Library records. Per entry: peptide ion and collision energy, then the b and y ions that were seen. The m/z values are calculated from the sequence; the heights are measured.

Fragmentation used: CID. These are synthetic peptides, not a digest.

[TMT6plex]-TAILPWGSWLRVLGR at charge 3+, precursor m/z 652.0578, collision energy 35
232.140 2 y2
331.218 7 b1
345.224 3 y3
357.243 2 y6++
402.255 16 b2
444.293 11 y4
450.282 3 y7++
493.798 3 y8++
515.339 47 b3
522.309 5 y9++
600.394 7 y5
615.349 6 y10++
628.423 69 b4
663.875 20 y11++
713.478 2 y6
720.417 19 y12++
725.476 3 b5
755.940 17 b11++
776.959 18 y13++
805.474 9 b12++
812.478 38 y14++
862.016 15 b13++
890.527 25 b14++
899.557 100 y7
911.555 5 b6
968.577 3 b7
986.589 1 y8
1043.611 2 y9
1055.609 5 b8
1326.743 3 y11

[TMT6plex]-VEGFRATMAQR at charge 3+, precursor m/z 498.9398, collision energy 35
175.119 18 y1
253.131 1 y4++
303.178 5 y2
329.239 9 b1
339.174 4 y6++
374.215 13 y3
409.740 30 b5++
417.224 4 y7++
445.258 9 b6++
458.281 38 b2
490.758 22 y8++
505.255 12 y4
515.303 14 b3
519.269 70 y9++
561.302 25 b8++
583.790 37 y10++
596.821 47 b9++
606.303 21 y5
660.850 100 b10++
662.371 36 b4
677.340 26 y6
818.472 1 b5
1192.635 1 b9

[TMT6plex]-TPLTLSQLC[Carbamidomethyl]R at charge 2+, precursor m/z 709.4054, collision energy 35
331.218 34 b1
332.166 2 y5++
448.234 1 y3
541.355 5 b3
544.300 2 y9++
576.292 1 y4
642.402 7 b4
663.324 7 y5
755.486 6 b5
776.408 5 y6
842.518 4 b6
877.456 7 y7
970.577 6 b7
990.540 2 y8
1083.661 8 b8
1087.593 100 y9
1243.692 7 b9

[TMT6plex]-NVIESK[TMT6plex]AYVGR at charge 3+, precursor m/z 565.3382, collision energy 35
175.119 7 y1
232.140 3 y2
247.640 2 y4++
331.209 5 y3
344.213 18 b1
443.282 25 b2
461.787 4 y6++
494.272 7 y4
505.303 100 y7++
600.871 43 b7++
626.367 39 y9++
675.901 33 y10++
682.403 81 b8++
685.408 35 b4
731.937 57 b9++
760.448 85 b10++
772.440 7 b5
1009.599 2 y7
1138.642 3 y8
1251.726 1 y9
1363.799 1 b8

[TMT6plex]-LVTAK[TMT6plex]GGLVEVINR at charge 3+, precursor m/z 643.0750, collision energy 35
289.162 2 y2
315.682 8 y5++
343.254 22 b1
402.246 2 y3
442.323 12 b2
486.336 20 b5++
501.314 32 y4
514.847 13 b6++
543.370 26 b3
599.900 40 b8++
614.407 5 b4
630.357 6 y5
649.434 15 b9++
657.409 8 y10++
692.927 9 y11++
713.955 100 b10++
729.425 8 y6
743.451 51 y12++
763.490 58 b11++
792.985 65 y13++
820.032 15 b12++
842.509 5 y7
877.053 27 b13++
899.531 5 y8
956.552 15 y9
1085.708 2 b7

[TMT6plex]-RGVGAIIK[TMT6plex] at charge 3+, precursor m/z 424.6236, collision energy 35
188.642 2 y1++
193.639 4 b1++
222.150 5 b2++
245.184 5 y2++
271.684 2 b3++
300.195 12 b4++
301.726 1 y3++
335.714 33 b5++
337.244 4 y4++
376.276 99 y1
386.271 5 b1
392.256 32 b6++
415.289 6 y6++
443.293 2 b2
448.798 14 b7++
489.360 100 y2
542.361 3 b3
599.383 3 b4
602.444 13 y3
670.420 19 b5
673.481 4 y4
730.502 3 y5
783.504 15 b6
829.571 2 y6
886.592 1 y7
896.588 5 b7

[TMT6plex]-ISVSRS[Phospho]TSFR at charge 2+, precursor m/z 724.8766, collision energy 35
322.187 42 y2
339.136 3 y5++
343.254 93 b1
386.748 20 b5++
409.219 42 y3
417.187 4 y6++
430.286 54 b2
460.703 11 y7++
470.247 7 b6++
510.267 100 y4
520.771 8 b7++
529.355 62 b3
553.753 16 y9++
564.287 8 b8++
616.387 48 b4
637.821 36 b9++
772.488 100 b5
833.367 18 y6
920.399 58 y7
939.486 15 b6
1019.467 27 y8
1040.534 7 b7
1106.499 100 y9
1127.566 7 b8
1274.634 40 b9

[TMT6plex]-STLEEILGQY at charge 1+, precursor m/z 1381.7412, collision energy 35
418.250 2 b2
531.334 8 b3
660.377 30 b4
789.419 91 b5
902.503 99 b6
1015.587 95 b7
1072.609 48 b8
1200.667 100 b9